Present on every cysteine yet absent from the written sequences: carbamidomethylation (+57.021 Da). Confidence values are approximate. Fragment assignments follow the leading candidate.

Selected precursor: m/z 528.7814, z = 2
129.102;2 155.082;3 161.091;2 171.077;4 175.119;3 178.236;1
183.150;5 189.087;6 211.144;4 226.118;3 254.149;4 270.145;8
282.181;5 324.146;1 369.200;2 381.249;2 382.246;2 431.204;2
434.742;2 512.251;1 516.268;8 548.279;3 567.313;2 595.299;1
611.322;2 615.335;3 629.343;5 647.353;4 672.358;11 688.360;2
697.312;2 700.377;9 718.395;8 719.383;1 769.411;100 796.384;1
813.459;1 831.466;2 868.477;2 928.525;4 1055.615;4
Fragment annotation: 175.12 is y1; 369.20 is y3; 516.27 is y4; 615.34 is y5; 672.36 is y6; 769.41 is y7; 868.48 is y8; 434.74 is y8 2+; 189.09 is b2; 688.36 is b7; 171.08 is b2-H2O; 270.15 is b3-H2O; 161.09 is a2; 155.08 is internal-PG; 254.15 is internal-VPG; 595.30 is internal-PGVFGH
Leading candidate: TSVPGVFGHR
Reliability: 99%
Share of listed intensity explained: 68%
Cleavages seen: 7 of 9
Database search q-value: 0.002
Peptide ends: one end was not made by the enzyme

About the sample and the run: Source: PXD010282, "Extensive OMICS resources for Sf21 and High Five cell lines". Species listed for the study: Spodoptera frugiperda and Trichoplusia ni. Sample details: strain: High Five; material: cells; extract: tryptic peptides, high pH reversed-phase prefractionated; method: MaxQuant Andromeda peak list, HCD FTMS. Protease used: trypsin. These are deconvoluted peaks, so an ion of higher charge, the precursor included, can appear at its 1+ m/z.